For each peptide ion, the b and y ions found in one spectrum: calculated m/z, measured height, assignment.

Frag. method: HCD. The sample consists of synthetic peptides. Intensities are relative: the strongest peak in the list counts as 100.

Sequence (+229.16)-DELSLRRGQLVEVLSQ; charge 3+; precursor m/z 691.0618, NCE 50
• 147.076 = 100.00 (y1)
• 234.108 = 58.89 (y2)
• 345.197 = 71.24 (b1)
• 472.274 = 5.48 (b6++)
• 474.240 = 67.14 (b2)
• 550.325 = 4.11 (b7++)
• 578.835 = 24.66 (b8++)
• 587.324 = 26.03 (b3)
• 642.865 = 10.96 (b9++)
• 674.356 = 23.29 (b4)
• 699.415 = 8.22 (y12++)
• 748.941 = 4.11 (b11++)
• 787.456 = 8.22 (y7)
• 799.473 = 9.59 (y14++)
• 813.462 = 6.85 (b12++)
• 943.541 = 2.74 (b6)

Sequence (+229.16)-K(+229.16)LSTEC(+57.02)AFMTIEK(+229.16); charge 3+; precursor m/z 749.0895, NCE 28
• 350.760 = 2.00 (b2++)
• 376.276 = 32.01 (y1)
• 394.276 = 4.00 (b3++)
• 444.800 = 3.00 (b4++)
• 505.318 = 50.00 (y2)
• 509.321 = 18.99 (b5++)
• 587.428 = 2.00 (b1)
• 589.336 = 30.00 (b6++)
• 618.402 = 30.00 (y3)
• 624.855 = 66.02 (b7++)
• 698.389 = 100.00 (b8++)
• 719.450 = 52.98 (y4)
• 763.909 = 50.98 (b9++)
• 814.433 = 33.01 (b10++)
• 850.491 = 27.00 (y5)
• 870.975 = 9.00 (b11++)
• 935.496 = 8.00 (b12++)
• 997.559 = 12.00 (y6)
• 1068.596 = 5.00 (y7)
• 1248.702 = 4.00 (b7)

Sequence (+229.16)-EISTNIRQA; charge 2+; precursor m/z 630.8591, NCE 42
• 218.114 = 13.83 (y2)
• 359.213 = 100.00 (b1)
• 374.215 = 15.95 (y3)
• 472.297 = 40.43 (b2)
• 487.299 = 9.58 (y4)
• 522.306 = 36.18 (b7++)
• 559.329 = 35.11 (b3)
• 586.335 = 6.38 (b8++)
• 601.342 = 7.45 (y5)
• 660.377 = 32.98 (b4)
• 702.389 = 8.51 (y6)
• 774.419 = 76.61 (b5)
• 789.421 = 20.21 (y7)
• 887.504 = 17.02 (b6)
• 902.505 = 28.74 (y8)

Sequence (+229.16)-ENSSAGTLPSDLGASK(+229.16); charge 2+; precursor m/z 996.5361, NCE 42
• 359.213 = 100.00 (b1)
• 376.276 = 45.00 (y1)
• 463.308 = 47.00 (y2)
• 473.256 = 66.02 (b2)
• 534.345 = 17.00 (y3)
• 560.288 = 56.98 (b3)
• 591.366 = 34.01 (y4)
• 647.320 = 70.02 (b4)
• 704.450 = 31.01 (y5)
• 718.357 = 47.00 (b5)
• 775.378 = 79.00 (b6)
• 819.477 = 6.00 (y6)
• 876.426 = 40.99 (b7)
• 906.509 = 5.00 (y7)
• 989.510 = 9.00 (b8)
• 1003.562 = 18.01 (y8)
• 1116.646 = 2.00 (y9)
• 1274.715 = 1.00 (y11)
• 1288.622 = 3.00 (b11)